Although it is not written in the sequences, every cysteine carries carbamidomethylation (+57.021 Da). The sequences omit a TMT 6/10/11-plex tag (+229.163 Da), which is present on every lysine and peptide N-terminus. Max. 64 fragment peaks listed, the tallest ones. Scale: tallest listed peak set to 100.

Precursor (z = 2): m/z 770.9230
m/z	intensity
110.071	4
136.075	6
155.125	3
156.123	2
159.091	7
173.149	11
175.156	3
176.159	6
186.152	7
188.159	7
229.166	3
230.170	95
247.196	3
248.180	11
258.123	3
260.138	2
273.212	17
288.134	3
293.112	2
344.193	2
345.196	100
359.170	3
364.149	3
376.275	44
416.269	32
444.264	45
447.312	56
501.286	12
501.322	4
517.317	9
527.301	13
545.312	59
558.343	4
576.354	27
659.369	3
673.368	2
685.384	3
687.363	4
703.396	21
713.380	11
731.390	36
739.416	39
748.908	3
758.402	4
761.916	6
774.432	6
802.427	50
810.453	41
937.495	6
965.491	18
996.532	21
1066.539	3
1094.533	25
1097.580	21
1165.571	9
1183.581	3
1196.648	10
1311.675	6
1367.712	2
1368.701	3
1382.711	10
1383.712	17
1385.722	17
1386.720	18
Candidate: DVTWAYEAK
Confidence: 0.99
PTMs: only the fixed ones; Calculated monoisotopic mass: 1539.8339 Da; Precursor error: -1.6 ppm; Cleavages seen: 8 of 8; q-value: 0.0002; Protein: Tissue factor (F3, P20352); Measured neutral mass: 1539.831 Da
Fragment ions: 136.075 is imm. Y; 159.091 is imm. W; 230.170 is cleaved tag; 258.123 is int WA; 260.138 is int TW-CO; 288.134 is int TW; 293.112 is int YE; 345.196 is b1; 359.170 is int TWA; 364.149 is int AYE; 376.275 is y1; 416.269 is a2; 444.264 is b2; 447.312 is y2; 517.317 is a3; 527.301 is b3-H2O; 545.312 is b3; 558.343 is y3-H2O; 576.354 is y3; 703.396 is a4; 713.380 is b4-H2O; 731.390 is b4; 739.416 is y4; 761.916 is parent-H2O 2+; 774.432 is a5; 802.427 is b5; 810.453 is y5; 937.495 is a6; 965.491 is b6; 996.532 is y6; 1066.539 is a7; 1094.533 is b7; 1097.580 is y7; 1165.571 is b8; 1196.648 is y8

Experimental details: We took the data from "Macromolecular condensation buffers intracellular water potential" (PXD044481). Origin (species): Mus musculus. Peptides were produced with trypsin as the protease. The fragmentation method was HCD, and the measurements were made on Q Exactive.